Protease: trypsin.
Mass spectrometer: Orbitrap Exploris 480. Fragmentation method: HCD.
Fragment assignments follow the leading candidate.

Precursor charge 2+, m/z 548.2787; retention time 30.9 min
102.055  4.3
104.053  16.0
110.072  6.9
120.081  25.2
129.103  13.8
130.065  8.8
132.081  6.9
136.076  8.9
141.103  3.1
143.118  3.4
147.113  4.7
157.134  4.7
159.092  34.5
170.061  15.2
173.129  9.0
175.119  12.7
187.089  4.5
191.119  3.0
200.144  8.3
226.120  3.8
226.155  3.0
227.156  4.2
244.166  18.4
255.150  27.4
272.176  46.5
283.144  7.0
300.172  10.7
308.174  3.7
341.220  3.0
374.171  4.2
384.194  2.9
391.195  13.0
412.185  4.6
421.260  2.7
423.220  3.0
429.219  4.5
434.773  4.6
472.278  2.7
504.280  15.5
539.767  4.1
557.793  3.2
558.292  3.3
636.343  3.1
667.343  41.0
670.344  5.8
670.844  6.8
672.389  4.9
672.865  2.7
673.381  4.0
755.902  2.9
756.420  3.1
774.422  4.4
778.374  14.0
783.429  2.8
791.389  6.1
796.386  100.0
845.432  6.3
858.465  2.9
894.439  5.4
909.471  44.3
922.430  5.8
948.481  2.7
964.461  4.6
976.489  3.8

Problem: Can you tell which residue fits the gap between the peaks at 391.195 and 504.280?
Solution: gap=113.085; residue=leucine or isoleucine (L/I); residue mass=113.084

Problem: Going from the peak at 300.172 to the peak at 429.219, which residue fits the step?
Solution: The peaks are 129.047 apart, matching glutamate (E) with residue mass 129.043.

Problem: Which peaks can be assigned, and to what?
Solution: 175.119: y1; 391.195: y3; 504.280: y4; 667.343: y5; 796.386: y6; 909.471: y7; 300.172: b2; 429.219: b3; 374.171: y3-NH3; 778.374: y6-H2O; 272.176: a2; 539.767: parent-NH3 2+; 102.055: immonium E; 136.076: immonium Y; 159.092: immonium W

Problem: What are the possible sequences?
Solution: WLEYLSER, probability 99%

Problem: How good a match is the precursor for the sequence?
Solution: Using the theoretical m/z of 548.2771, one obtains an error of +2.9 ppm.